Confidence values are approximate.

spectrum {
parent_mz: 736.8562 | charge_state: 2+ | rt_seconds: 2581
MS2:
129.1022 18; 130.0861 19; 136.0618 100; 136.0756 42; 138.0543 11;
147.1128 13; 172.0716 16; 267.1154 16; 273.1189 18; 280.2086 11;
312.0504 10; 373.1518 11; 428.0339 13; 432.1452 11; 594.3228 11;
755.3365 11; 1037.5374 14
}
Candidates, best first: {"GNTYSINEGNYIK": "90%"}
Mods: none; Error: +2.4 ppm; Bond coverage: 4 of 12; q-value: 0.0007; Neutral mass: 1471.698 Da
Matched peaks: 129.10 y1-H2O | 130.09 y1-NH3 | 136.08 immonium Y | 147.11 y1 | 172.07 b2 | 273.12 b3 | 594.32 y5

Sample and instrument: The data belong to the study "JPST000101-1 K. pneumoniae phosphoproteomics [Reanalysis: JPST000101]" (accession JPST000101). The sample was sourced from Klebsiella pneumoniae. The sample: extract: phosphopeptide enrichment. Proteins were digested with trypsin. Instrument = TripleTOF 5600.